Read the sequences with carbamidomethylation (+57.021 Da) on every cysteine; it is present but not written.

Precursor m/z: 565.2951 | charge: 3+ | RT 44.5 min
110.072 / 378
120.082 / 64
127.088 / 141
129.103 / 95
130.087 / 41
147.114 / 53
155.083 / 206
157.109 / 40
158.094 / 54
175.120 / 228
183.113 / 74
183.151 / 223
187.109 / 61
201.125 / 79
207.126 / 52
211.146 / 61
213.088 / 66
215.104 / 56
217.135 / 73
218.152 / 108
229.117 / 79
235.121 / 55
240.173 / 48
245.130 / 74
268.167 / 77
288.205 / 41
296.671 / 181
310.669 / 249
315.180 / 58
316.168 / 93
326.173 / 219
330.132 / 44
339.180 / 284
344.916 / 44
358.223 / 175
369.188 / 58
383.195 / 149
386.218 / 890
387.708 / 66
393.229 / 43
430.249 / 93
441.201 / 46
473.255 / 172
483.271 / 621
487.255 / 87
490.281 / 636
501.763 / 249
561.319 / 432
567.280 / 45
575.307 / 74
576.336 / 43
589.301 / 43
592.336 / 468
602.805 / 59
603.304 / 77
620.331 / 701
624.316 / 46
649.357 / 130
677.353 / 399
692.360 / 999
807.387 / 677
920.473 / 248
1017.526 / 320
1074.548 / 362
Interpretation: RASAPHGPLDMAPFAR (0.99)
Modified residues: none
Calculated monoisotopic mass: 1692.8518 Da
Share of listed intensity explained: 88%
Protein's organism: Homo sapiens
Residues the ladder does not order: R1-S3, F14-A15
Matched peaks: 175.120: y1; 393.229: y3; 490.281: y4; 561.319: y5; 692.360: y6; 807.387: y7; 920.473: y8; 1017.526: y9; 1074.548: y10; 315.180: b3; 158.094: b3^2+; 386.218: b4; 483.271: b5; 620.331: b6; 310.669: b6^2+; 677.353: b7; 339.180: b7^2+; 387.708: b8^2+; 501.763: b10^2+; 567.280: b11^2+; 602.805: b12^2+; 157.109: y1-18; 473.255: y4-17; 369.188: b4-17; 603.304: b6-17; 358.223: a4; 592.336: a6; 649.357: a7; 127.088: int. GP-28; 155.083: int. GP; 183.151: int. PL-28; 207.126: int. PH-28; 211.146: int. PL; 217.135: int. PF-28; 235.121: int. PH; 245.130: int. PF; 268.167: int. GPL; 316.168: int. APF; 326.173: int. PLD; 383.195: int. GPLD; 110.072: imm. H; 120.082: imm. F

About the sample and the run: The biological material was derived from Homo sapiens. Digestion was done with trypsin. Fragmentation by HCD.